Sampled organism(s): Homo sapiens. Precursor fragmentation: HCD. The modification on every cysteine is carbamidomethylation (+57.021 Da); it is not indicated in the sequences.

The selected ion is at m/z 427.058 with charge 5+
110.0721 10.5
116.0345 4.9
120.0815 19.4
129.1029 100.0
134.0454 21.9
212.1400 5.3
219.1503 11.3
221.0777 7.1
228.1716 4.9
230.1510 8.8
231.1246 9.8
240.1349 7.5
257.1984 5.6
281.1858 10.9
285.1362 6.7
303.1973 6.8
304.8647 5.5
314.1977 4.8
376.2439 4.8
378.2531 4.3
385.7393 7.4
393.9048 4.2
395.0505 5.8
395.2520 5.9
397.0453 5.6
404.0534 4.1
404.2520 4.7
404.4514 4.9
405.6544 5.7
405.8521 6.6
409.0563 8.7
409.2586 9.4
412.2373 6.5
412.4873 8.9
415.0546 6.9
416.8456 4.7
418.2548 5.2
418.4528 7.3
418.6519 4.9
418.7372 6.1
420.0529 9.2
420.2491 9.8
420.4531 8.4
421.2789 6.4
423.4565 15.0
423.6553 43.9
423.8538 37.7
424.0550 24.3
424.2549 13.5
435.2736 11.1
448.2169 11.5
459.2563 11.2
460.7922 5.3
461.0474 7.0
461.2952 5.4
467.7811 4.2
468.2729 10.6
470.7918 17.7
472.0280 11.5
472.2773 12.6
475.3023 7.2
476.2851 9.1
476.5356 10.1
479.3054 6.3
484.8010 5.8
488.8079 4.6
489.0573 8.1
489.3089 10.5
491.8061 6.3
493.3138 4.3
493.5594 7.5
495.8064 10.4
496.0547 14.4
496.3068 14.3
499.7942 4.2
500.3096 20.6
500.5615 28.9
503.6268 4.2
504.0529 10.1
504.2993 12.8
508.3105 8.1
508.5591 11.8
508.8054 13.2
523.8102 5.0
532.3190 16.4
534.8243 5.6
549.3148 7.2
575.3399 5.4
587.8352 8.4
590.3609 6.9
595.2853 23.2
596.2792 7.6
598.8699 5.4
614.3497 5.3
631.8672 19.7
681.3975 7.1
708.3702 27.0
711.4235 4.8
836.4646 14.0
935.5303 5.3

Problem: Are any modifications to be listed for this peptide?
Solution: Negative.

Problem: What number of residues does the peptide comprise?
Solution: Residue count: 18.

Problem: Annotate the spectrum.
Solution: {"y1": 134.0454, "y2": 221.0777, "y4": 448.2169, "y5": 595.2853, "y6": 708.3702, "y7": 836.4646, "y7++": 418.7372, "y8": 935.5303, "y8++": 468.2729, "y9++": 532.3190, "y11++": 631.8672, "y12++": 681.3975, "y13+++": 503.6268, "y14+++": 549.3148, "b2": 230.1510, "b6++": 385.7393, "b7++": 435.2736, "b8++": 470.7918, "b8+++": 314.1977, "b9++": 534.8243, "b10++": 598.8699, "b12+++": 475.3023, "y1-H2O": 116.0345, "y9-NH3++": 523.8102, "y10-NH3++": 587.8352, "b2-H2O": 212.1400, "b5-H2O++": 303.1973, "b10-NH3++": 590.3609, "parent-H2O^5": 423.4565, "parent-NH3^5": 423.6553, "Imm-H": 110.0721, "Imm-F": 120.0815, "parent-NH3^5 13C": 423.8538, "parent-NH3^5 13C2": 424.0550, "parent-NH3^5 13C3": 424.2549}

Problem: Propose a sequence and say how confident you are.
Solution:
  TKKKHFVAQKVKLFRASD - 99%

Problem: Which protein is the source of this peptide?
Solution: Phosphatidylinositol 5-phosphate 4-kinase type-2 alpha (PIP4K2A, P48426), residues 18 to 35.

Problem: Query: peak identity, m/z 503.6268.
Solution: m/z: 503.6268 | Ion: y13+++ | Description: the last 13 residues (FVAQKVKLFRASD), charge 3+

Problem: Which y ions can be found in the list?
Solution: y1, y2, y4, y5, y6, y7, y8, y9, y11, y12, y13 and y14.

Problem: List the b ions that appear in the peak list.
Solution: b2, b6, b7, b8, b9, b10 and b12.